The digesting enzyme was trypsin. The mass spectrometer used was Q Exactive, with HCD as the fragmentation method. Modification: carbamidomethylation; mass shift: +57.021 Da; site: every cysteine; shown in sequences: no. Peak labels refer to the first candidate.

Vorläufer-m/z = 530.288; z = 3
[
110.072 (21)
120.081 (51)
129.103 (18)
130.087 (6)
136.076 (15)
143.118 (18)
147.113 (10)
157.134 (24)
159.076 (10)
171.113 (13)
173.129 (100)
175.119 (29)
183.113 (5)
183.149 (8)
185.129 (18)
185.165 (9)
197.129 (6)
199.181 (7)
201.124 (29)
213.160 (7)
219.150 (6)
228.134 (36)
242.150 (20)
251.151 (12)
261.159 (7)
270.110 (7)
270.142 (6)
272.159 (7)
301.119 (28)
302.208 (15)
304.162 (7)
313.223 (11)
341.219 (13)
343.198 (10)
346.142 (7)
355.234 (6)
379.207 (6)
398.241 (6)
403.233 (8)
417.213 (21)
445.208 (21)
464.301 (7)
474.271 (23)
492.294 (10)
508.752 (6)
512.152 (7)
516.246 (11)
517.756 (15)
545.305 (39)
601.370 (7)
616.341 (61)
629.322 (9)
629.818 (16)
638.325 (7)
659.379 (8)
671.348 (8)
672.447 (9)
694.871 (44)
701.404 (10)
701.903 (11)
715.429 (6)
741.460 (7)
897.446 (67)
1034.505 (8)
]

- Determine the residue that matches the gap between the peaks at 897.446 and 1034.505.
  Measured gap 137.059 versus residue mass 137.059: a match to histidine (H).

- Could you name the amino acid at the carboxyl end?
  Arginine, i.e. R.

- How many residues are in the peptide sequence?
  A total of 13 residues.

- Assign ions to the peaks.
  m/z 175.119: y1
m/z 671.348: y5
m/z 897.446: y7
m/z 1034.505: y8
m/z 517.756: y8++
m/z 638.325: y10++
m/z 694.871: y11++
m/z 201.124: b2
m/z 508.752: y8-H2O++
m/z 629.322: y10-H2O++
m/z 629.818: y10-NH3++
m/z 183.113: b2-H2O
m/z 173.129: a2
m/z 355.234: internal LLQ
m/z 379.207: internal QLH
m/z 492.294: internal LQLH
m/z 110.072: imm. H
m/z 136.076: imm. Y

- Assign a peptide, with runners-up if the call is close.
  SLLQLHPEYAVYR (secure, 99%)

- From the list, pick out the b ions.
  b2.